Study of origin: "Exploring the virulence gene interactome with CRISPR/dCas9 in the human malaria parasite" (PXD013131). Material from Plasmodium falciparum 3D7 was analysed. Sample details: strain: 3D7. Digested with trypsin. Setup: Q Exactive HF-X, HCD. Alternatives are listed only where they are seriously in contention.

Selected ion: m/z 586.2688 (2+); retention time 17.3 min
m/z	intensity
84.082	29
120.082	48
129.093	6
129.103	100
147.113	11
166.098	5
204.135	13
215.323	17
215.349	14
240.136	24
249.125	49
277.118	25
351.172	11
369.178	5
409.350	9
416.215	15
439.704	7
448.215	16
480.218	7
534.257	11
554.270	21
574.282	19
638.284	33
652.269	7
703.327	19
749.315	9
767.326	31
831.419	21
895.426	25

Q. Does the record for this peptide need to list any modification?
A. Yes. Reportable: oxidation on M8.

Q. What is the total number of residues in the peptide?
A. It contains 10 residues.

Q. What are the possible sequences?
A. FEKESAEM[+15.9949]GK
How sure: firm, 99%

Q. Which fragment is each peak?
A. y1 (147.11) | y2 (204.14) | y3 (351.17) | y4 (480.22) | y6 (638.28) | y7 (767.33) | y8 (895.43) | y8^2 (448.22) | b2 (277.12) | b4 (534.26) | y1-18 (129.10) | y4-64 (416.22) | y6-64 (574.28) | y7-64 (703.33) | y7-18 (749.32) | y8-64 (831.42) | y8-17^2 (439.70) | a2 (249.13) | prec-64^2 (554.27) | imm(K-17) (84.08) | imm(F) (120.08)

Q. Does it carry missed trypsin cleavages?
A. 1 in total, after K3.